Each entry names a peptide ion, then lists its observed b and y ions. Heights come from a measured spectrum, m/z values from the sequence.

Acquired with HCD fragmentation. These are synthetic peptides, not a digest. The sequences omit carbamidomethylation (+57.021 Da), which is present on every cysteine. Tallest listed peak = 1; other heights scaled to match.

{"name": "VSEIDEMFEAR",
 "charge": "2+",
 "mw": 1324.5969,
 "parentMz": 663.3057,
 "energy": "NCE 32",
 "MZ": [175.119, 187.108, 246.156, 316.150, 375.199, 429.234, 505.734, 522.267, 544.261, 653.308, 782.350, 897.377, 1010.461, 1139.504, 1226.536],
 "h": [0.09, 0.16, 0.19, 0.16, 0.09, 0.02, 0.01, 0.22, 0.01, 0.30, 0.37, 1.00, 0.45, 0.28, 0.31],
 "assignment": ["y(1)", "b(2)", "y(2)", "b(3)", "y(3)", "b(4)", "y(8)^2", "y(4)", "b(5)", "y(5)", "y(6)", "y(7)", "y(8)", "y(9)", "y(10)"]}

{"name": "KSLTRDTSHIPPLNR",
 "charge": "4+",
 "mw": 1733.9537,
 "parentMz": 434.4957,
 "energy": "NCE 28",
 "MZ": [175.119, 250.153, 289.162, 298.679, 342.849, 355.221, 380.544, 402.246, 412.895, 445.241, 445.246, 499.299, 513.770, 536.294, 570.312, 596.352, 709.436, 889.474, 1026.533],
 "h": [0.04, 0.07, 0.01, 1.00, 0.05, 0.01, 0.02, 0.03, 0.02, 0.02, 0.02, 0.42, 0.92, 0.03, 0.27, 0.64, 0.01, 0.02, 0.03],
 "assignment": ["y(1)", "y(4)^2", "y(2)", "y(5)^2", "b(9)^3", "y(6)^2", "b(10)^3", "y(3)", "b(11)^3", "b(8)^2", "b(12)^3", "y(4)", "b(9)^2", "y(14)^3", "b(10)^2", "y(5)", "y(6)", "b(8)", "b(9)"]}

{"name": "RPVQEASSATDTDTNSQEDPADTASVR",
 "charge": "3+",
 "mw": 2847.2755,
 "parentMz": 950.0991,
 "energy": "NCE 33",
 "MZ": [175.119, 254.161, 274.187, 341.188, 353.230, 361.219, 408.714, 432.257, 463.738, 481.288, 514.262, 533.304, 571.775, 610.331, 622.299, 648.331, 679.813, 681.368, 719.368, 730.337, 768.400, 816.421, 830.874, 855.432, 926.469, 931.448, 1027.517, 1060.491, 1142.544, 1188.549, 1243.591, 1275.581, 1358.618, 1389.624, 1459.666, 1490.672, 1573.709, 1660.741],
 "h": [0.09, 0.04, 0.03, 0.02, 0.04, 0.10, 0.08, 0.08, 0.02, 0.04, 0.03, 0.26, 0.02, 0.08, 0.05, 0.13, 0.02, 0.10, 0.05, 0.05, 0.11, 1.00, 0.06, 0.10, 0.21, 0.31, 0.12, 0.24, 0.20, 0.08, 0.07, 0.12, 0.16, 0.04, 0.05, 0.02, 0.05, 0.01],
 "assignment": ["y(1)", "b(2)", "y(2)", "b(6)^2", "b(3)", "y(3)", "y(8)^2", "y(4)", "b(9)^2", "b(4)", "b(10)^2", "y(5)", "b(11)^2", "b(5)", "b(12)^2", "y(6)", "b(13)^2", "b(6)", "y(7)", "b(14)^2", "b(7)", "y(8)", "b(16)^2", "b(8)", "b(9)", "y(9)", "b(10)", "y(10)", "b(11)", "y(11)", "b(12)", "y(12)", "b(13)", "y(13)", "b(14)", "y(14)", "b(15)", "b(16)"]}

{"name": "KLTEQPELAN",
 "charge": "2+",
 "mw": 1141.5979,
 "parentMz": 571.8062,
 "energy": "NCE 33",
 "MZ": [133.061, 204.098, 242.186, 300.671, 317.182, 343.234, 349.198, 413.719, 446.225, 470.261, 505.779, 543.277, 600.335, 697.388, 826.430, 939.515, 1010.552],
 "h": [1.00, 0.33, 0.04, 0.02, 0.05, 0.04, 0.04, 0.07, 0.01, 0.01, 0.01, 0.12, 0.24, 0.01, 0.28, 0.18, 0.11],
 "assignment": ["y(1)", "y(2)", "b(2)", "b(5)^2", "y(3)", "b(3)", "b(6)^2", "b(7)^2", "y(4)", "b(8)^2", "b(9)^2", "y(5)", "b(5)", "b(6)", "b(7)", "b(8)", "b(9)"]}

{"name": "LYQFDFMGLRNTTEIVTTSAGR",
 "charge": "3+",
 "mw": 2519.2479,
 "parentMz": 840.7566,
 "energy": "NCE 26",
 "MZ": [175.119, 277.155, 405.213, 592.305, 691.373, 788.426, 853.946, 927.481, 933.500, 984.994, 1058.528, 1122.557, 1204.089],
 "h": [0.17, 0.21, 0.21, 0.23, 0.19, 0.28, 0.20, 0.26, 0.10, 0.53, 0.93, 1.00, 0.23],
 "assignment": ["y(1)", "b(2)", "b(3)", "y(6)", "y(7)", "y(15)^2", "y(16)^2", "y(17)^2", "y(9)", "y(18)^2", "y(19)^2", "y(20)^2", "y(21)^2"]}

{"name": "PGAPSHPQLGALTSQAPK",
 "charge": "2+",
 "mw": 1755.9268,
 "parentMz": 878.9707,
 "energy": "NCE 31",
 "MZ": [147.113, 155.081, 226.119, 244.166, 315.203, 507.262, 530.293, 547.262, 605.843, 614.328, 631.341, 674.373, 757.392, 766.415, 772.374, 801.934, 830.444, 872.484, 885.458, 985.568, 1013.516, 1126.600, 1210.679, 1227.648, 1442.739, 1513.776],
 "h": [0.15, 0.06, 0.18, 1.00, 0.26, 0.07, 0.07, 0.69, 0.04, 0.04, 0.07, 0.06, 0.17, 0.67, 0.05, 0.14, 0.06, 0.15, 0.08, 0.07, 0.16, 0.20, 0.88, 0.05, 0.14, 0.37],
 "assignment": ["y(1)", "b(2)", "b(3)", "y(2)", "y(3)", "b(11)^2", "y(5)", "b(6)", "y(12)^2", "b(13)^2", "y(6)", "y(13)^2", "b(16)^2", "y(15)^2", "b(8)", "y(16)^2", "y(17)^2", "y(9)", "b(9)", "y(10)", "b(11)", "b(12)", "y(12)", "b(13)", "b(15)", "b(16)"]}